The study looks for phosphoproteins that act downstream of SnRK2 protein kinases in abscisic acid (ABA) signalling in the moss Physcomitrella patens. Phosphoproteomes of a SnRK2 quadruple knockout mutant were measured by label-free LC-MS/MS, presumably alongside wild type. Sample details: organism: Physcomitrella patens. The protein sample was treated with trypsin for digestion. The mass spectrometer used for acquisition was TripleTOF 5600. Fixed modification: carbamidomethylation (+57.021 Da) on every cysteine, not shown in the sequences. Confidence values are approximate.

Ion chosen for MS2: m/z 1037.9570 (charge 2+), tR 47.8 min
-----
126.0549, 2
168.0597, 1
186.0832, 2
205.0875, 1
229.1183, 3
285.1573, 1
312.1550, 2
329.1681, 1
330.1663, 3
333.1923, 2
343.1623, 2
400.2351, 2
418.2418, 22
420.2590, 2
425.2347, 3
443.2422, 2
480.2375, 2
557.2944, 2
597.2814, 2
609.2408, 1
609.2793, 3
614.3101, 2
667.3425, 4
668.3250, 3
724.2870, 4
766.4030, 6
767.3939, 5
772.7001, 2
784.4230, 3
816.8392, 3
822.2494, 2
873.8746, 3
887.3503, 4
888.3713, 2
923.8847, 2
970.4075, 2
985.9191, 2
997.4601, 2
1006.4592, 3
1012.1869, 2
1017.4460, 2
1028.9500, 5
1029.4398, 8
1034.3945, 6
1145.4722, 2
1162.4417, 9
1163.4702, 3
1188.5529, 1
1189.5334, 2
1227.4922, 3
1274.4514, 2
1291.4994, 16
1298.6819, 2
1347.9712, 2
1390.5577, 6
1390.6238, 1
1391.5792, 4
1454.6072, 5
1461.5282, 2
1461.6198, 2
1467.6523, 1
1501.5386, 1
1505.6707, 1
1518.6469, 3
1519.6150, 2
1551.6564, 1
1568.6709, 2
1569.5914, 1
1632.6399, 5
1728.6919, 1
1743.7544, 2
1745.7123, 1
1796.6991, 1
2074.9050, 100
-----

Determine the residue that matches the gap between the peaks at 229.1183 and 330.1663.
Gap: 101.0480 | Match: threonine (T) | Residue mass: 101.0477

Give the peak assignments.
{"333.19": "y3", "724.29": "y6", "887.35": "y7", "1034.39": "y8", "1162.44": "y9", "1291.50": "y10", "1390.56": "y11", "1461.62": "y12", "1518.65": "y13", "1632.64": "y14", "816.84": "y14 2+", "1745.71": "y15", "923.88": "y16 2+", "229.12": "b2", "330.17": "b3", "443.24": "b4", "557.29": "b5", "614.31": "b6", "784.42": "b8", "1188.55": "b11", "1227.49": "y10-CH4SO", "1274.45": "y10-NH3", "1568.67": "y14-CH4SO", "1728.69": "y15-NH3", "312.16": "b3-H2O", "425.23": "b4-H2O", "597.28": "b6-NH3", "667.34": "b7-H2O", "668.33": "b7-NH3", "766.40": "b8-H2O", "767.39": "b8-NH3", "1028.95": "precursor-H2O 2+", "1029.44": "precursor-NH3 2+", "2074.91": "precursor", "285.16": "int(LNG)"}

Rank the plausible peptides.
DLTLNGAVEQM[Oxidation]YDEM[Oxidation]ASR
Confidence in the match: high

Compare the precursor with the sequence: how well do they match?
We calculate m/z 1037.9564, so the error is +0.5 ppm.

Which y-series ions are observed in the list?
y3, y6, y7, y8, y9, y10, y11, y12, y13, y14, y15 and y16.